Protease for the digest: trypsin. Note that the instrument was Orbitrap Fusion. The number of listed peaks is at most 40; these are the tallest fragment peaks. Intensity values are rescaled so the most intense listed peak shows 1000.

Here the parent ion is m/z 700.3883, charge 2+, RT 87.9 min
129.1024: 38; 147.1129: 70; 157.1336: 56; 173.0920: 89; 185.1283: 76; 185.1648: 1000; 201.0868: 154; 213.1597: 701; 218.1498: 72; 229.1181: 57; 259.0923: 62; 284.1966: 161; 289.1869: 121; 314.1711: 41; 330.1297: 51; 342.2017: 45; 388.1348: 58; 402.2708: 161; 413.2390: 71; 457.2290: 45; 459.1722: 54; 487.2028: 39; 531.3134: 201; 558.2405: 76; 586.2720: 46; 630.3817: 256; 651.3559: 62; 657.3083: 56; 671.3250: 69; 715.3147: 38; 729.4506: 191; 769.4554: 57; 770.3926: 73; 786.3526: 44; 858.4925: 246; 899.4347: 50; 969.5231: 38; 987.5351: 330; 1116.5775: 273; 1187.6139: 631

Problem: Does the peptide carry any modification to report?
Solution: Modifications to report: none.

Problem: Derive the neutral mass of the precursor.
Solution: M = (m/z − 1.00728) × 2 = 1398.762 Da.

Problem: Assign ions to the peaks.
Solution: y1 = 147.1129 | y2 = 218.1498 | y3 = 289.1869 | y4 = 402.2708 | y5 = 531.3134 | y6 = 630.3817 | y7 = 729.4506 | y8 = 858.4925 | y9 = 987.5351 | y10 = 1116.5775 | y11 = 1187.6139 | b2 = 213.1597 | b3 = 284.1966 | b4 = 413.2390 | b6 = 671.3250 | b7 = 770.3926 | y1-H2O = 129.1024 | y9-H2O = 969.5231 | a2 = 185.1648 | internal LA-CO = 157.1336 | internal AE-CO = 173.0920 | internal LA = 185.1283 | internal AE = 201.0868 | internal EV = 229.1181 | internal EE = 259.0923 | internal LAE = 314.1711 | internal AEE = 330.1297 | internal VEL = 342.2017 | internal EEE = 388.1348 | internal EEVV = 457.2290 | internal AEEE = 459.1722 | internal EEEV = 487.2028

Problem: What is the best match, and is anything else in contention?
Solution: VLAEEEVVELAAK
ID confidence: firm